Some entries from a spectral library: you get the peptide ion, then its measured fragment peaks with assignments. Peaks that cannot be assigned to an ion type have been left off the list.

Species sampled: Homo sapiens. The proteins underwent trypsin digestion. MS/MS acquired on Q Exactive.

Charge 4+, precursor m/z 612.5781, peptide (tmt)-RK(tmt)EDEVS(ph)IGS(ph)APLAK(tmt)
183.149 [0.24] internal PL-CO
211.144 [0.07] internal PL
230.170 [0.40] intact tag
329.228 [0.08] y4²⁺
329.870 [0.10] b4³⁺
376.275 [0.67] y1
447.312 [1.00] y2
485.789 [0.07] b4-NH3²⁺
494.302 [0.39] b4²⁺
558.823 [0.14] b5²⁺
560.396 [0.39] y3
642.868 [0.29] b7-H3PO4²⁺
657.448 [0.26] y4
699.410 [0.10] b8-H3PO4²⁺
727.922 [0.12] b9-H3PO4²⁺
Confidence: confident

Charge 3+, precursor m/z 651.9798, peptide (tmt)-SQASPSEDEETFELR
120.081 [0.44] immonium F
158.092 [0.22] y1-NH3
167.081 [0.16] internal SP-H2O
175.119 [0.67] y1
185.092 [0.14] internal SP
217.081 [0.24] internal SE
230.170 [0.64] intact tag
245.076 [0.19] internal ED
249.123 [0.15] internal TF
271.176 [0.16] y2-NH3
288.202 [0.60] y2
317.202 [0.32] b1
417.266 [0.14] a2
429.161 [0.22] internal PSED
445.260 [0.92] b2
488.302 [0.41] a3
516.296 [0.77] b3
564.314 [0.16] y4
575.333 [0.30] a4
585.317 [0.31] b4-H2O
603.328 [1.00] b4
665.360 [0.40] y5
794.399 [0.24] y6
923.446 [0.23] y7
1038.471 [0.21] y8
Confidence: confident

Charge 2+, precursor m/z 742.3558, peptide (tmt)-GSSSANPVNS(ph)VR
112.087 [0.08] immonium R-NH3
158.092 [0.17] y1-NH3
175.119 [0.52] y1
230.170 [0.45] intact tag
274.187 [0.20] y2
287.191 [0.08] b1
311.171 [0.10] internal NPV
343.208 [0.09] y3-H3PO4
374.223 [0.08] b2
433.260 [0.06] a3
457.252 [0.08] y4-H3PO4
461.255 [0.10] b3
548.287 [0.23] b4
591.330 [0.12] a5
619.324 [0.31] b5
653.372 [0.18] y6-H3PO4
693.369 [0.75] precursor-H3PO4²⁺
705.372 [0.14] a6
733.366 [1.00] b6
830.420 [0.10] b7
929.488 [0.10] b8
1043.533 [0.07] b9
Confidence: confident

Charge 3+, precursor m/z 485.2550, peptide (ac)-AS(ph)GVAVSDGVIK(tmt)
114.055 [0.06] b1
143.118 [0.13] internal VA-CO
157.097 [0.02] internal GV
171.112 [0.06] internal VA
183.076 [0.12] b2-H3PO4
203.066 [0.03] internal SD
230.170 [0.17] intact tag
240.097 [0.85] b3-H3PO4
242.076 [0.03] internal SDG-H2O
258.144 [0.03] internal AVS
260.087 [0.05] internal SDG
272.123 [0.02] internal DGV
324.095 [0.04] internal S(ph)GV
339.165 [0.56] b4-H3PO4
359.248 [0.03] y1-NH3
376.275 [1.00] y1
409.148 [0.04] a4
410.202 [0.28] b5-H3PO4
437.142 [0.07] b4
489.359 [0.78] y2
588.427 [0.06] y3
645.448 [0.09] y4
760.474 [0.04] y5
847.506 [0.04] y6
Confidence: confident